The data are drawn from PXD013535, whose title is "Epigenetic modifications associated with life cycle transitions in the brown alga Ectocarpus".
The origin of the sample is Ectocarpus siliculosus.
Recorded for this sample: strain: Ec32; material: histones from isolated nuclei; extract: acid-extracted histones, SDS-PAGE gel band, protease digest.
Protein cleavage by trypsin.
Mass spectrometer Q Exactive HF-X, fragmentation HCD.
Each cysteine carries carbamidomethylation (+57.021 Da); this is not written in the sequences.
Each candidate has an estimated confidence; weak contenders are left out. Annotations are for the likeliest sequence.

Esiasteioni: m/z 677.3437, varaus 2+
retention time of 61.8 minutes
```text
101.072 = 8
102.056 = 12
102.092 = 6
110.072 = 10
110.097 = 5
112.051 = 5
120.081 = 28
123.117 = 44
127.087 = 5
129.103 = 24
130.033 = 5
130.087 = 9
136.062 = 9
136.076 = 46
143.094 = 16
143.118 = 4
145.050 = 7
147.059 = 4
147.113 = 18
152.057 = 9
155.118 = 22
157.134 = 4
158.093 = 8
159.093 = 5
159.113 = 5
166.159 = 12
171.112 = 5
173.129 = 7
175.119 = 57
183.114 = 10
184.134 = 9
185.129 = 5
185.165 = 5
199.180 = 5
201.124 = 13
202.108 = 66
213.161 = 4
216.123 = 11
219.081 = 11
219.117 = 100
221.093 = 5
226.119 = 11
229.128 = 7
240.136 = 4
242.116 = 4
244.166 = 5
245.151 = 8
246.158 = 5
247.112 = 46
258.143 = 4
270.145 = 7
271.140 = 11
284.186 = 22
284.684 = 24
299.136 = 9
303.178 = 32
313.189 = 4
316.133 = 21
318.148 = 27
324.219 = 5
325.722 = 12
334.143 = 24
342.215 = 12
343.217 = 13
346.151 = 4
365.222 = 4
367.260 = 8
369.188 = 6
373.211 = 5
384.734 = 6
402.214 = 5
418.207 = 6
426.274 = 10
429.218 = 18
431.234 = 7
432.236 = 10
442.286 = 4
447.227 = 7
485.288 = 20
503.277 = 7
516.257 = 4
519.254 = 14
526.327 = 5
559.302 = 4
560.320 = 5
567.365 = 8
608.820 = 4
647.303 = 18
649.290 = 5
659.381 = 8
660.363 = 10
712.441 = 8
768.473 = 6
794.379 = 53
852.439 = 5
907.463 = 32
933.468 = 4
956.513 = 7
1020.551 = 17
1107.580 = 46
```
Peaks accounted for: immonium Q at 101.072 | immonium F at 120.081 | y1-NH3 at 158.093 | int SL-CO at 173.129 | y1 at 175.119 | b2-CH4SO at 183.114 | int SL at 201.124 | a2 at 219.117 | y2-NH3 at 229.128 | y2 at 246.158 | b2 at 247.112 | b3-CH4SO at 270.145 | y3 at 303.178 | b3-H2O at 316.133 | b3 at 334.143 | y4 at 418.207 | b4-H2O at 429.218 | b4 at 447.227 | y5 at 519.254 | y7 at 794.379 | y8 at 907.463 | y9 at 1020.551 | y10 at 1107.580
Proposed peptides:
1) M[Oxidation]VSLLFQTDGAR [99%]
Formula: C58H96N16O19S | Monoisotopic mass: 1352.6758 Da | Share of listed intensity explained: 42% | Bonds covered: 9 of 11 | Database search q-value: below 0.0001 | Organism: Ectocarpus siliculosus | Neutral mass: 1352.673 Da | Order taken from the database: M1-V2, F6-Q7